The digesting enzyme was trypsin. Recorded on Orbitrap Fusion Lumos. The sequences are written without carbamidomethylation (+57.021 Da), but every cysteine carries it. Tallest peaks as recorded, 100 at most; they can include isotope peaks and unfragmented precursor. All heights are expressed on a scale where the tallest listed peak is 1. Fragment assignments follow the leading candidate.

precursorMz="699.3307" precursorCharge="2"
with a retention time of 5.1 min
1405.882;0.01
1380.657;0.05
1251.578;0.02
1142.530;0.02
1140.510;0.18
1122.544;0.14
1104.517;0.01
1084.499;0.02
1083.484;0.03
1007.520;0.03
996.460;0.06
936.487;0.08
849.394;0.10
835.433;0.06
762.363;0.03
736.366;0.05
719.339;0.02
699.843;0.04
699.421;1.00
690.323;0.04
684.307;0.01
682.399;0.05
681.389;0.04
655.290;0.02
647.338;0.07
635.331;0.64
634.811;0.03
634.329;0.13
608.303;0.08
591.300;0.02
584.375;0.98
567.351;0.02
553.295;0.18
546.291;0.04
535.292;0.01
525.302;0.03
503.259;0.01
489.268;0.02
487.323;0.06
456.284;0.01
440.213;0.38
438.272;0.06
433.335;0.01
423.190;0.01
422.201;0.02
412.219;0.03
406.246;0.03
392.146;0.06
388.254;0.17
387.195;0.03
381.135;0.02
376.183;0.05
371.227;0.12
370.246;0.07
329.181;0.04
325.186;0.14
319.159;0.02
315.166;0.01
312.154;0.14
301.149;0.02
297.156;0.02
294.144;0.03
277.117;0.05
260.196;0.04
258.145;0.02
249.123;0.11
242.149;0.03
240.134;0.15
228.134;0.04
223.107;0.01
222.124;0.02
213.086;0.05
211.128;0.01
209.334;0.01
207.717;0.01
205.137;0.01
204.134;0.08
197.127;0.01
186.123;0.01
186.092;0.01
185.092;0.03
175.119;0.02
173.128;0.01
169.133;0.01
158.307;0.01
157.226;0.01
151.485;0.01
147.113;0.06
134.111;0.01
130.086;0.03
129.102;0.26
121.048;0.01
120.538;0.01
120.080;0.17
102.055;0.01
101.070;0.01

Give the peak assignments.
a1 (102.055); immonium F (120.080); y1-H2O (129.102); y1-NH3 (130.086); y1 (147.113); y2-H2O (186.123); y2 (204.134); y2 isotope (205.137); int GLG (228.134); b2-H2O (240.134); b2 (258.145); b3-H2O (297.156); y3-H2O (301.149); b3 (315.166); y3 (319.159); int TGLG (329.181); y4 (376.183); y5 (489.268); y6 (546.291); y13++ (634.811); y7 (647.338); p-H2O++ (690.323); y8 (762.363); y9 (849.394); y10 (996.460); y11 (1083.484); y12 (1140.510); y13-NH3 (1251.578)

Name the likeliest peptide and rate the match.
EKGSFSDTGLGDGK (firm)

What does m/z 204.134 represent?
The signal at m/z 204.134 is annotated y2: the last 2 residues (GK), charge 1+.